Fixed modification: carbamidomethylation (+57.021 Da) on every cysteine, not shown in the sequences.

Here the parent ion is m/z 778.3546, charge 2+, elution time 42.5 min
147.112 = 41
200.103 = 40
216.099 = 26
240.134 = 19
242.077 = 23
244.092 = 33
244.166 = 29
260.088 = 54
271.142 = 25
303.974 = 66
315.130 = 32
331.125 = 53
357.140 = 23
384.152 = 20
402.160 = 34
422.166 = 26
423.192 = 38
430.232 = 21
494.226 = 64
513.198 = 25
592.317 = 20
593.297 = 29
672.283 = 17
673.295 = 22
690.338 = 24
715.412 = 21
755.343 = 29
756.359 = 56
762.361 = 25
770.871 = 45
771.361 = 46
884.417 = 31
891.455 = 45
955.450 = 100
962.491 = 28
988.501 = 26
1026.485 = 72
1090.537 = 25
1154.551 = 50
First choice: GSDAAQAAQYVAM[Oxidation]EK, firm
Modified residues: oxidation on M13
Precursor error: -2.4 ppm
Protein's organism: Bos taurus
Annotation: y1 at 147.112 | y3 at 423.192 | y4 at 494.226 | y5 at 593.297 | y6 at 756.359 | y7 at 884.417 | y8 at 955.450 | y9 at 1026.485 | y10 at 1154.551 | b3 at 260.088 | b4 at 331.125 | b5 at 402.160 | b8 at 672.283 | y4-CH4SO at 430.232 | y8-CH4SO at 891.455 | y9-CH4SO at 962.491 | b3-H2O at 242.077 | b5-H2O at 384.152 | b6-NH3 at 513.198 | int AQ at 200.103 | int AAQ at 271.142

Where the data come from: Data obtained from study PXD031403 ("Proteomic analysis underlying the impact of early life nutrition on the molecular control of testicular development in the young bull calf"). Sample from Bos taurus. The peptides result from digestion with trypsin. Measured on Q Exactive (HCD).